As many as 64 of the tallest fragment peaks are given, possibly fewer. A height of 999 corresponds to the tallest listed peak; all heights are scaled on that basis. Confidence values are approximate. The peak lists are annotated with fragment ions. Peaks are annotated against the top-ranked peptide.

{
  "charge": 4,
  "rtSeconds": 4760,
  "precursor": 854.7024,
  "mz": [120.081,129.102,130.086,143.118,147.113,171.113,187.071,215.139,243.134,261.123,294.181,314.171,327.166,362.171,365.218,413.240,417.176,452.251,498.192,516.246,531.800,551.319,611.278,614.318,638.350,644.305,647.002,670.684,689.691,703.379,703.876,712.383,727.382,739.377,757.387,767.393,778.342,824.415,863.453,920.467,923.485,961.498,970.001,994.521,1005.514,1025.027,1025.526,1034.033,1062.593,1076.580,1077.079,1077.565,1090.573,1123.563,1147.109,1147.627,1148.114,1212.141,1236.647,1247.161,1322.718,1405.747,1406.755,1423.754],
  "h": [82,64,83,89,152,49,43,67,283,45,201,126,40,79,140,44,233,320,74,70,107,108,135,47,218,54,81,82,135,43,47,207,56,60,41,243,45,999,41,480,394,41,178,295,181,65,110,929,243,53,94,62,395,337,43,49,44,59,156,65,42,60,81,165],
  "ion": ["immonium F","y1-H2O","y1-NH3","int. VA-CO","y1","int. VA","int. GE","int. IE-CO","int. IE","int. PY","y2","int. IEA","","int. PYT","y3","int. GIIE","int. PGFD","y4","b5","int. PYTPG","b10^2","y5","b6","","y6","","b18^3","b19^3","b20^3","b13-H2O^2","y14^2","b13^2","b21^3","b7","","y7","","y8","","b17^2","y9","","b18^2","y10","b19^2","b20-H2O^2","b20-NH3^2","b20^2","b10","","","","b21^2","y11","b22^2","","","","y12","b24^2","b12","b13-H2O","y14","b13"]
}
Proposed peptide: SGTHN[+0.9840]IKPLLPYTPGFDVAGIIEAVGESVSAFK
Estimated confidence: fairly high
Modified residues: deamidation on N5
Formula: C157H243N37O48
Monoisotopic mass: 3414.7711 Da
Intensity explained: 93%
Bond coverage: 22 of 32
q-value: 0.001
Taxon: Bos taurus
Observed mass: 3414.780 Da

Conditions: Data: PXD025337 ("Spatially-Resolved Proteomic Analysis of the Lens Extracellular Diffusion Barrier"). Source organism: Bos taurus. Recorded for this sample: material: lens cortex (laser capture microdissected). The protease here was trypsin. How were the spectra acquired? On Q Exactive Plus, using HCD.